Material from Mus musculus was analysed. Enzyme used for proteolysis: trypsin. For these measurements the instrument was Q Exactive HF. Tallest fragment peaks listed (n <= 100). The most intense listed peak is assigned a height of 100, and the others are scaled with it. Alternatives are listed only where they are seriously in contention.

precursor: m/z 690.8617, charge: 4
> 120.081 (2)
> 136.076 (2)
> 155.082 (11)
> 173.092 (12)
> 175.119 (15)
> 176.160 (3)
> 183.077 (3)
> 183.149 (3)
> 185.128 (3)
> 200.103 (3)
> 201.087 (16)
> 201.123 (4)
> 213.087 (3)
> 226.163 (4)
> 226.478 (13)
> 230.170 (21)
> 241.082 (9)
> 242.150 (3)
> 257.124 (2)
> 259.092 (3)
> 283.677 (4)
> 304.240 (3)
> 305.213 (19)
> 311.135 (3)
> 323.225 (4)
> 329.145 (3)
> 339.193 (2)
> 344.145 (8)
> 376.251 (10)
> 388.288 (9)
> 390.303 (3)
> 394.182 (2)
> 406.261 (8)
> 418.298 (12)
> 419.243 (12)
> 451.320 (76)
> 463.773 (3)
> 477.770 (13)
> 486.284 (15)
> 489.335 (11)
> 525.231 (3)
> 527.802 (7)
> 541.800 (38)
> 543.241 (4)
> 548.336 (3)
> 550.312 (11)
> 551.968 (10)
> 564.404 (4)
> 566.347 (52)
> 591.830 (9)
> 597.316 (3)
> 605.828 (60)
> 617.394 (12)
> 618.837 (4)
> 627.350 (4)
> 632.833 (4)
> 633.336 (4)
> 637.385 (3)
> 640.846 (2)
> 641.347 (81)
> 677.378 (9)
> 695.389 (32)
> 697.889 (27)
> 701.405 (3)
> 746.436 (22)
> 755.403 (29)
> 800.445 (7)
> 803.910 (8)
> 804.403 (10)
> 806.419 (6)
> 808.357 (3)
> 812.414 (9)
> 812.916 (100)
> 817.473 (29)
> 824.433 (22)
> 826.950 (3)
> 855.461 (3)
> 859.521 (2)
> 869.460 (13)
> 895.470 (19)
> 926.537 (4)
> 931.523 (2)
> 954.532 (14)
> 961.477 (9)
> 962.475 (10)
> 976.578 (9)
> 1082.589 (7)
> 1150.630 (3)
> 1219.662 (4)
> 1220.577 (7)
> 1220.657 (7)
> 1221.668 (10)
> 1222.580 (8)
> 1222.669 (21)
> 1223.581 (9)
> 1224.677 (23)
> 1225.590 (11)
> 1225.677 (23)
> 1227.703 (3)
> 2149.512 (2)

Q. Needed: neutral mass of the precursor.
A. First m/z − 1.00728, then × 4: 2759.418 Da.

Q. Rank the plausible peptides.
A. [TMTpro]-ALQEAHQQALDDLQAEEDK[TMTpro], near certain

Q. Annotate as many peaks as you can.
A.
- b12++, 812.916
- b9++, 641.347
- y1, 451.320
- b8++, 605.828
- y2, 566.347
- b7++, 541.800
- y3, 695.389
- b5, 817.473
- b11++, 755.403
- b10++, 697.889
- y4, 824.433
- b4, 746.436
- y5, 895.470
- whole tag, 305.213
- internal-EA, 201.087
- b6, 954.532
- b6++, 477.770
- b13++, 869.460
- b3, 617.394
- internal-EA-CO, 173.092
- b2, 489.335
- b1, 376.251
- b12-NH3++, 804.403
- internal-EE-H2O, 241.082
- y3-H2O, 677.378
- b12-H2O++, 803.910
- internal-LDD, 344.145
- b5-NH3, 800.445
- b7, 1082.589
- y4-H2O, 806.419
- y1++, 226.163
- y2++, 283.677
- a6, 926.537
- b9-NH3++ iso1, 633.336
- b9-NH3++, 632.833
- internal-EA-H2O, 183.077
- b8-NH3++, 597.316
- internal-LQ, 242.150
- internal-QEA-H2O, 311.135
- internal-QA, 200.103
- internal-AL, 185.128
- internal-EE, 259.092
- y2-H2O, 548.336
- internal-QEA, 329.145
- internal-QQ, 257.124
- internal-HQQ, 394.182
- y3-H2O++, 339.193

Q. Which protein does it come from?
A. Myosin-6 (Myh6, Q02566), residues 1000 to 1018; the same sequence is also encoded elsewhere (other genes: 1).